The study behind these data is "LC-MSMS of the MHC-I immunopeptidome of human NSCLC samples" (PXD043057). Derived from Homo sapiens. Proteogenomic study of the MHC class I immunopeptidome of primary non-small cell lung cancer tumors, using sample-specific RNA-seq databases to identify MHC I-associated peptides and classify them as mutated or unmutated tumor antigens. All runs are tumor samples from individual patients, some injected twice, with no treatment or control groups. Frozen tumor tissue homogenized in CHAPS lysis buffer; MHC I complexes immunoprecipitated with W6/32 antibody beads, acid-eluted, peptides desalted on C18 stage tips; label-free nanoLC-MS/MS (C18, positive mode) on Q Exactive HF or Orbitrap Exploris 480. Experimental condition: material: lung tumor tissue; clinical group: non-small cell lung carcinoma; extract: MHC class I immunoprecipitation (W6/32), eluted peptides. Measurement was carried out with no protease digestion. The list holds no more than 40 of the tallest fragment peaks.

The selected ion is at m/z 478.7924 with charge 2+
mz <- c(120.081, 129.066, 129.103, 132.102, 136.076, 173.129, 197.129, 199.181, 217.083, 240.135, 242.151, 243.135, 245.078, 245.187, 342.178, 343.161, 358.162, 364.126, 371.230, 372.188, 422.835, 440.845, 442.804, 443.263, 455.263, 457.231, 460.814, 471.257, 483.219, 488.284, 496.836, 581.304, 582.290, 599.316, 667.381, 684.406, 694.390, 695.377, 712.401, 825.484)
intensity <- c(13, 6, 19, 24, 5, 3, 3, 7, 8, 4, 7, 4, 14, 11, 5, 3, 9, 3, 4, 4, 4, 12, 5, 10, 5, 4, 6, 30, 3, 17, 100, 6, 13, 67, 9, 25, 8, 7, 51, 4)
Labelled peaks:
y1: 132.102
b2-H2O: 240.135
int. QL: 242.151
y2: 245.187
int. GGVQ: 342.178
int. EGGV: 343.161
b4: 372.188
a5: 443.263
b5: 471.257
b6-H2O: 581.304
b6-NH3: 582.290
b6: 599.316
a7: 684.406
b7-H2O: 694.390
b7-NH3: 695.377
b7: 712.401
b8: 825.484
Best hit: KEGGVQLLL, near certain, 99%
Chemical formula: C43H77N11O13 | Theoretical neutral mass: 955.5702 Da | Mass error: +0.0 ppm | Backbone bonds with an ion: 5 of 8 | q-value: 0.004 | Source protein: Septin-7 (SEPTIN7, Q16181) | Neutral mass: 955.570 Da | Order not fixed by the main ion series: K1-G4